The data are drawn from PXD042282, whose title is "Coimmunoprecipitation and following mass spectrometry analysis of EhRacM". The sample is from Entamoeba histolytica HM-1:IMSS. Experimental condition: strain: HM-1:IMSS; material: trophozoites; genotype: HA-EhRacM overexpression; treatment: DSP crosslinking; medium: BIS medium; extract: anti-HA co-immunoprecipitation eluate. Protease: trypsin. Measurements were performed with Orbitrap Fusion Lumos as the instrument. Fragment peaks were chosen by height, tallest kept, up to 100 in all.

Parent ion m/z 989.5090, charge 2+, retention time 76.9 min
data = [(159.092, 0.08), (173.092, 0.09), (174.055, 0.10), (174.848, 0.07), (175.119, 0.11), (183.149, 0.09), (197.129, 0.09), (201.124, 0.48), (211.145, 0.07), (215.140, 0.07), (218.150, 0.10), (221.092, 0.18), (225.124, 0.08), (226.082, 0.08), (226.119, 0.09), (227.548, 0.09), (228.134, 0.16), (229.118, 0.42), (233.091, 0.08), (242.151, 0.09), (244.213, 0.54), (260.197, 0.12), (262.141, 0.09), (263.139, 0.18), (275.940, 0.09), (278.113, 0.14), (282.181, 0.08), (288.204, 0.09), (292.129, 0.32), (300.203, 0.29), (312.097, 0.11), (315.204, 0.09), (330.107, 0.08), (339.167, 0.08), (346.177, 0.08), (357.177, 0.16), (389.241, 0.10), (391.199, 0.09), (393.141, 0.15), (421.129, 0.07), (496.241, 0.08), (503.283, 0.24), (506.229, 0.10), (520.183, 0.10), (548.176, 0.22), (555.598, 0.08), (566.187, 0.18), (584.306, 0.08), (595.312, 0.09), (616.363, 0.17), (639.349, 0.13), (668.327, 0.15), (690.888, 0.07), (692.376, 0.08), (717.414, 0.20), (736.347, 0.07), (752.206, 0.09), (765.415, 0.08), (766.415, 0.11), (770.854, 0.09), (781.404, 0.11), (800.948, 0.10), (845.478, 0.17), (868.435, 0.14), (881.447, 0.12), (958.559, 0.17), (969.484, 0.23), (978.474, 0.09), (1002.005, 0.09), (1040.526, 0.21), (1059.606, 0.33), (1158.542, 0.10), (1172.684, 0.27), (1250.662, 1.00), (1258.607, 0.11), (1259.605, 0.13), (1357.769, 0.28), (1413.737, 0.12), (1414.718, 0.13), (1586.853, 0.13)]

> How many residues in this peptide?
17 residues long.

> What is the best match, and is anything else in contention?
DIYNDGQLTLQTINEIK - firm

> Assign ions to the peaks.
201.124 [a2]; 229.118 [b2]; 1059.606 [y9]; 1357.769 [y12]; 1172.684 [y10]; 503.283 [y4]; 717.414 [y6]; 616.363 [y5]; 958.559 [y8]; 845.478 [y7]; 357.177 [int INE]; 393.141 [int YND]; 1586.853 [y14]; 260.197 [y2]; 389.241 [y3]; 506.229 [b4]; 391.199 [int IYN]; 339.167 [int INE-H2O]